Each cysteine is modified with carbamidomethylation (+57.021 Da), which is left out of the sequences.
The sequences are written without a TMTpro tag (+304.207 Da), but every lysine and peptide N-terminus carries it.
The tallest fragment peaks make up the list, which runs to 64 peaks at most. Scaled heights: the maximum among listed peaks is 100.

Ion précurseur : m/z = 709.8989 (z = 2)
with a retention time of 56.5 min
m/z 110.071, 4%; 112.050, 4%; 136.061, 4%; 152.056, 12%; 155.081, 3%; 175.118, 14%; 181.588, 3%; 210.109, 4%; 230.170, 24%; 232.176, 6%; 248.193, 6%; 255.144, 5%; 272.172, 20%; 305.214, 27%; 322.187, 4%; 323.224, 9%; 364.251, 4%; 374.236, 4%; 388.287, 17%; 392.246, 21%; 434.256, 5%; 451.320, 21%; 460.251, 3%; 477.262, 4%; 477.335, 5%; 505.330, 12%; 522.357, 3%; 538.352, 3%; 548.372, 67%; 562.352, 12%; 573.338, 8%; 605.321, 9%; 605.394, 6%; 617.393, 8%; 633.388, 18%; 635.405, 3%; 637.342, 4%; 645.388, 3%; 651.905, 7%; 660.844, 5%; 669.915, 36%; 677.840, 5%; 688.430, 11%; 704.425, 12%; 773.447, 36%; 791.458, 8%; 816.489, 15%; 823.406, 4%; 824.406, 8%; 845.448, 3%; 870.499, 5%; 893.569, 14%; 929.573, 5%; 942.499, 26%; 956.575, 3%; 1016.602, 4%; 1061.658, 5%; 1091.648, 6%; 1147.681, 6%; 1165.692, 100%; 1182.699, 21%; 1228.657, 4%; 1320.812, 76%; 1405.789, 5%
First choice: SIGAAS[Phospho]PK (confident, 99%)
Modified residues: phosphorylation on S6; Chemical formula: C47[13C]14H106N11[15N]4O20P; Bond coverage: 7 of 7; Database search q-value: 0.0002; Species: Mus musculus; Neutral mass: 1417.783 Da
Labelled peaks: 451.320 y(1) | 548.372 y(2) | 392.246 b(1) | 505.330 b(2) | 562.352 b(3) | 633.388 b(4) | 704.425 b(5) | 617.393 y(3)-H3PO4 | 688.430 y(4)-H3PO4 | 816.489 y(6)-H3PO4 | 929.573 y(7)-H3PO4 | 773.447 b(6)-H3PO4 | 870.499 b(7)-H3PO4 | 364.251 a(1) | 477.335 a(2) | 605.394 a(4) | 305.214 tag ion

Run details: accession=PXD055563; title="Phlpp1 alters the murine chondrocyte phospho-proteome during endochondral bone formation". The sample originates from Mus musculus. The sample: material: chondrocytes; extract: phosphopeptide enriched (Fe-NTA); fraction: 03. Protease for the digest: trypsin. Tandem mass spectra were obtained on Orbitrap Fusion Lumos.